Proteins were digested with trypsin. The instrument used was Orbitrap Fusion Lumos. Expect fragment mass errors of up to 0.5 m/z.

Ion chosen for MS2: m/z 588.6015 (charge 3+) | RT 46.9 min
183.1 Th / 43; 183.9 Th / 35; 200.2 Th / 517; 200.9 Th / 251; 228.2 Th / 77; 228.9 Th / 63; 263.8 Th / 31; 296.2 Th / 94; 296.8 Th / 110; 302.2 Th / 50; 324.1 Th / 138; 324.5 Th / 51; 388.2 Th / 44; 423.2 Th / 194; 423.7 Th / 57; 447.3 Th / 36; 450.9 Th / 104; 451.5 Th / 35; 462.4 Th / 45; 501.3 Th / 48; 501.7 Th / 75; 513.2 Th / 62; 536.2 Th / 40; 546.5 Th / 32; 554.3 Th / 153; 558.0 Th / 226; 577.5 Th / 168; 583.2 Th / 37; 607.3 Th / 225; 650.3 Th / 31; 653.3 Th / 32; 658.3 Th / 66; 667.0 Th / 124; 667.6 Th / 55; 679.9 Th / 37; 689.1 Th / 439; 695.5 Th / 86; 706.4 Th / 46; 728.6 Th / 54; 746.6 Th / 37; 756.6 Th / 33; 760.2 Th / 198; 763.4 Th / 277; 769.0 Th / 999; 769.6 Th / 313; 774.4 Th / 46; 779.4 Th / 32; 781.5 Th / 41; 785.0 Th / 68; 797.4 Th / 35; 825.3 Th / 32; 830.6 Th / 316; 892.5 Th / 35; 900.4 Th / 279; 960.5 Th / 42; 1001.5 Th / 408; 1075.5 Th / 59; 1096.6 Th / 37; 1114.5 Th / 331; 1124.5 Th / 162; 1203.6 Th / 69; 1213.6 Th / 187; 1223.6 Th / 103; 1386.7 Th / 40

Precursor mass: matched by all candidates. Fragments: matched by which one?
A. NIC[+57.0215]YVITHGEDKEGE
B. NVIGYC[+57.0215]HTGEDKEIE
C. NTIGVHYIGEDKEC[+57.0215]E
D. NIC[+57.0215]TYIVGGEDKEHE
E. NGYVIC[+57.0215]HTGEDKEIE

Answer: A
Match counts for b and y ions: 18 for A, 2 for B, 5 for C, 7 for D and 2 for E.

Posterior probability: 99%
Assignments: 462.4 is y(4)+ | 577.5 is y(5)+ | 706.4 is y(6)+ | 900.4 is y(8)+ | 450.9 is y(8)++ | 1001.5 is y(9)+ | 1114.5 is y(10)+ | 558.0 is y(10)++ | 1213.6 is y(11)+ | 607.3 is y(11)++ | 689.1 is y(12)++ | 769.0 is y(13)++ | 825.3 is y(14)++ | 228.2 is b(2)+ | 388.2 is b(3)+ | 650.3 is b(5)+ | 1096.6 is y(10)-H2O+ | 679.9 is y(12)-H2O++ | 200.2 is a(2)+ | 760.2 is y(13)-H2O++ or y(13)-NH3++ | 763.4 is b(6)+ or y(7)+